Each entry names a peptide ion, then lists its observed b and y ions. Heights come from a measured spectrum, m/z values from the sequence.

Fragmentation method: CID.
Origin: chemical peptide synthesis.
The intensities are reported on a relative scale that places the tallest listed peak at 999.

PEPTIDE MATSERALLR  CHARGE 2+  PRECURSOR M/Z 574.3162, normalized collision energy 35
• 1016.585 23 y9
• 973.514 999 b9
• 945.548 267 y8
• 860.429 325 b8
• 844.500 105 y7
• 757.468 58 y6
• 747.345 105 b7
• 676.308 209 b6
• 628.425 139 y5
• 520.207 221 b5
• 508.796 163 y9^2
• 487.260 93 b9^2
• 473.277 314 y8^2
• 472.324 383 y4
• 430.718 46 b8^2
• 422.754 93 y7^2
• 401.287 128 y3
• 391.165 35 b4
• 379.238 58 y6^2
• 374.176 35 b7^2
• 338.658 23 b6^2
• 314.716 627 y5^2
• 304.133 93 b3
• 288.203 105 y2
• 203.085 93 b2
• 175.119 325 y1

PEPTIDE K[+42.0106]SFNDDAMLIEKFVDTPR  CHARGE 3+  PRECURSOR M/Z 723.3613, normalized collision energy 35
• 1306.598 20 b11
• 1217.689 10 y10
• 1177.556 20 b10
• 1104.605 40 y9
• 1064.472 30 b9
• 999.485 450 y17^2
• 997.482 30 b17^2
• 991.521 90 y8
• 955.969 999 y16^2
• 951.388 40 b8
• 948.956 20 b16^2
• 898.432 260 b15^2
• 882.435 320 y15^2
• 862.478 80 y7
• 840.919 40 b14^2
• 825.414 170 y14^2
• 820.347 50 b7
• 791.385 20 b13^2
• 767.900 140 y13^2
• 749.310 20 b6
• 734.383 120 y6
• 710.387 110 y12^2
• 674.868 40 y11^2
• 653.803 20 b11^2
• 634.283 70 b5
• 609.348 40 y10^2
• 589.282 20 b10^2
• 587.315 70 y5
• 552.806 60 y9^2
• 532.740 30 b9^2
• 519.256 20 b4
• 496.264 20 y8^2
• 488.246 60 y4
• 431.743 30 y7^2
• 405.213 60 b3
• 375.159 10 b6^2
• 373.219 230 y3
• 317.645 10 b5^2
• 272.172 20 y2
• 258.145 70 b2
• 244.627 10 y4^2

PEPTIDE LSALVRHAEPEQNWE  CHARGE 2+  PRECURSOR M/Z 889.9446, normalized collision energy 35
• 1445.750 20 b13
• 1394.645 30 y11
• 1331.707 70 b12
• 1295.576 80 y10
• 1203.648 110 b11
• 1139.475 80 y9
• 1074.605 20 b10
• 1002.416 20 y8
• 977.553 999 b9
• 931.379 50 y7
• 848.510 230 b8
• 833.403 20 y14^2
• 816.418 430 b14^2
• 802.337 749 y6
• 789.887 40 y13^2
• 777.473 90 b7
• 754.368 20 y12^2
• 723.378 200 b13^2
• 705.284 10 y5
• 697.826 10 y11^2
• 666.357 50 b12^2
• 648.292 10 y10^2
• 640.414 90 b6
• 602.328 20 b11^2
• 576.241 20 y4
• 484.313 10 b5
• 448.183 10 y3

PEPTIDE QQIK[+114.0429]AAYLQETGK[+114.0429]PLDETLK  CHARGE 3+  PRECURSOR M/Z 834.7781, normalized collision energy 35
• 1445.738 10 b12
• 1344.701 60 y11
• 1215.658 110 y10
• 1187.634 20 y19^2
• 1178.611 30 b19^2
• 1123.605 140 y18^2
• 1122.069 30 b18^2
• 1114.610 220 y9
• 1071.545 30 b17^2
• 1067.063 130 y17^2
• 1057.589 80 y8
• 1030.568 20 b8
• 1007.024 40 b16^2
• 949.510 20 b15^2
• 945.994 679 y16^2
• 917.484 20 b7
• 910.475 370 y15^2
• 892.968 10 b14^2
• 874.957 360 y14^2
• 844.442 20 b13^2
• 815.451 999 y7
• 793.425 270 y13^2
• 754.421 30 b6
• 736.883 100 y12^2
• 723.373 20 b12^2
• 718.398 40 y6
• 694.862 30 b11^2
• 683.383 30 b5
• 672.854 100 y11^2
• 644.338 10 b10^2
• 612.346 20 b4
• 608.333 160 y10^2
• 605.314 90 y5
• 579.817 20 b9^2
• 557.809 60 y9^2
• 529.298 100 y8^2
• 515.788 10 b8^2
• 490.287 140 y4
• 408.229 20 y7^2
• 370.208 30 b3
• 361.245 30 y3
• 342.195 10 b5^2
• 260.197 20 y2
• 257.124 10 b2

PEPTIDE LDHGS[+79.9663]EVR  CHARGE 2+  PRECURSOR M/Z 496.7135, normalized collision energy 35
• 879.336 10 y7
• 818.308 80 b7
• 764.309 50 y6
• 719.240 110 b6
• 627.250 120 y5
• 590.197 40 b5
• 570.228 50 y4
• 440.171 220 y7^2
• 423.199 90 b4
• 409.658 30 b7^2
• 403.230 200 y3
• 382.658 999 y6^2
• 366.177 130 b3
• 314.129 10 y5^2
• 295.602 10 b5^2
• 274.187 310 y2
• 229.118 20 b2
• 175.119 110 y1

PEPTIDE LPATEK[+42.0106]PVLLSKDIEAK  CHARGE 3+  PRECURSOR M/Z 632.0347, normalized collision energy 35
• 1212.720 61 y11
• 1104.666 82 b10
• 1016.599 61 y9
• 991.582 143 b9
• 903.515 143 y8
• 891.006 285 y16^2
• 878.498 143 b8
• 842.480 999 y15^2
• 838.977 326 b15^2
• 806.961 306 y14^2
• 790.430 184 y7
• 756.438 184 y13^2
• 717.914 143 b13^2
• 703.398 41 y6
• 691.916 224 y12^2
• 682.377 102 b6
• 606.864 82 y11^2
• 596.353 41 b11^2
• 575.304 82 y5
• 512.271 41 b5
• 508.803 41 y9^2
• 496.295 41 b9^2
• 460.277 82 y4
• 452.261 41 y8^2
• 439.753 41 b8^2
• 395.719 20 y7^2
• 390.219 20 b7^2
• 288.155 20 y5^2
• 282.181 20 b3
• 218.150 163 y2
• 211.144 41 b2

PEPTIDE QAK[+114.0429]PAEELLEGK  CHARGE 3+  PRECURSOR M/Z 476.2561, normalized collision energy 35
• 985.520 10 y9
• 888.467 20 y8
• 868.416 10 b7
• 817.430 120 y7
• 739.373 20 b6
• 688.388 490 y6
• 649.851 40 y11^2
• 640.828 20 b11^2
• 614.333 90 y10^2
• 612.317 140 b10^2
• 610.331 20 b5
• 559.345 569 y5
• 547.796 70 b9^2
• 539.294 180 b4
• 493.264 130 y9^2
• 491.254 110 b8^2
• 446.261 999 y4
• 444.737 30 y8^2
• 442.241 50 b3
• 434.712 70 b7^2
• 409.219 70 y7^2
• 370.190 80 b6^2
• 344.697 80 y6^2
• 333.177 350 y3
• 305.669 30 b5^2
• 280.176 90 y5^2
• 223.634 10 y4^2
• 204.134 290 y2
• 200.103 20 b2
• 147.113 10 y1

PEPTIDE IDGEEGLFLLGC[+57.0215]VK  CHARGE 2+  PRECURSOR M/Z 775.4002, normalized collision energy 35
• 1436.709 30 y13
• 1403.688 160 b13
• 1321.682 100 y12
• 1304.619 30 b12
• 1264.661 50 y11
• 1144.589 160 b11
• 1135.618 370 y10
• 1087.567 440 b10
• 1006.575 689 y9
• 974.483 380 b9
• 949.554 170 y8
• 861.399 290 b8
• 836.470 969 y7
• 718.858 80 y13^2
• 714.330 260 b7
• 689.401 609 y6
• 661.345 180 y12^2
• 632.834 40 y11^2
• 601.246 150 b6
• 576.317 500 y5
• 568.313 30 y10^2
• 544.225 110 b5
• 503.791 20 y9^2
• 475.281 20 y8^2
• 463.233 999 y4
• 415.182 110 b4
• 406.212 180 y3
• 286.140 30 b3
• 246.181 50 y2
• 229.118 30 b2

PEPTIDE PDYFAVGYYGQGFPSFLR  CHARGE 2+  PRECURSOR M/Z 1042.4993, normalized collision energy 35
• 1909.880 24 b17
• 1708.848 24 y15
• 1562.695 178 b14
• 1561.780 131 y14
• 1490.743 262 y13
• 1465.642 274 b13
• 1391.674 999 y12
• 1334.653 214 y11
• 1318.574 59 b12
• 1261.552 107 b11
• 1171.589 523 y10
• 1133.494 36 b10
• 1076.472 131 b9
• 1008.526 559 y9
• 951.505 107 y8
• 936.459 36 y16^2
• 913.409 166 b8
• 854.928 24 y15^2
• 823.446 321 y7
• 766.425 143 y6
• 750.346 71 b7
• 693.324 285 b6
• 619.356 892 y5
• 594.256 226 b5
• 523.219 83 b4
• 522.303 24 y4
• 435.271 24 y3
• 376.150 83 b3